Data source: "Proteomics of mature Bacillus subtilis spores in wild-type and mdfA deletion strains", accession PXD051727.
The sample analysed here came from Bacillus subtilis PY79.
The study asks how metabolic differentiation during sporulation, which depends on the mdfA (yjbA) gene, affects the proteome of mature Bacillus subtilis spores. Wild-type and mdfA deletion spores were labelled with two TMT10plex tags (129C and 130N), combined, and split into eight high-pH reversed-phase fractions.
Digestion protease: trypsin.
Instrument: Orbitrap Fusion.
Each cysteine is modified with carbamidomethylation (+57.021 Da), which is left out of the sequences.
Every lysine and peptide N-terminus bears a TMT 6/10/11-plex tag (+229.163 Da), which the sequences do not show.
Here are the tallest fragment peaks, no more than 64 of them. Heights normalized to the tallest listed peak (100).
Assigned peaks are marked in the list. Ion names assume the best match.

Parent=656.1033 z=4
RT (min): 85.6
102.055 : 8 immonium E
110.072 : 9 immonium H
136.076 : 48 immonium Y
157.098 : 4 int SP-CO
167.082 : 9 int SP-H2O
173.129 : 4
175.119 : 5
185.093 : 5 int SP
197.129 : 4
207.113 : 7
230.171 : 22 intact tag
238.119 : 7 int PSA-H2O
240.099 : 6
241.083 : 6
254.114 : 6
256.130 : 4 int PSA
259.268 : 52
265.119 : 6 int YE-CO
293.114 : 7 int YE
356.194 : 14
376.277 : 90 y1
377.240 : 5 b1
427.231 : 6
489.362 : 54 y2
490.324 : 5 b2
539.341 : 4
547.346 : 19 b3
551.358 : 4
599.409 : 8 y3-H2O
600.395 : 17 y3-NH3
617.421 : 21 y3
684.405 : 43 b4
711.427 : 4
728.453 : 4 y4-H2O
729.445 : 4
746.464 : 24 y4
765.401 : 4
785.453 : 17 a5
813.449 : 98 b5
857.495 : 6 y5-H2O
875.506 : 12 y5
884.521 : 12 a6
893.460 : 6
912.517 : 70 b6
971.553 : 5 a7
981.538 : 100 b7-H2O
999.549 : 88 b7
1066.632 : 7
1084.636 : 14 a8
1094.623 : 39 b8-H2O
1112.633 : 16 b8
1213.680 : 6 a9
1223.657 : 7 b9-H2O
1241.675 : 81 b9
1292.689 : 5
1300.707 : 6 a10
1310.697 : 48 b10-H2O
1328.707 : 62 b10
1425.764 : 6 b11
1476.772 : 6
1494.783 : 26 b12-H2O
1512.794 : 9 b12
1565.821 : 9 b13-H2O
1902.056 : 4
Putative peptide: FLGHEVSIESPSAYEEQLK (99%)
Mods: only the fixed ones
Formula: C113[13C]8H187N25[15N]2O37
Monoisotopic mass: 2620.3790 Da
Precursor error: +1.9 ppm
Share of listed intensity explained: 88%
Bonds covered: 17 of 18
Stretches of unproven order: A13-Y14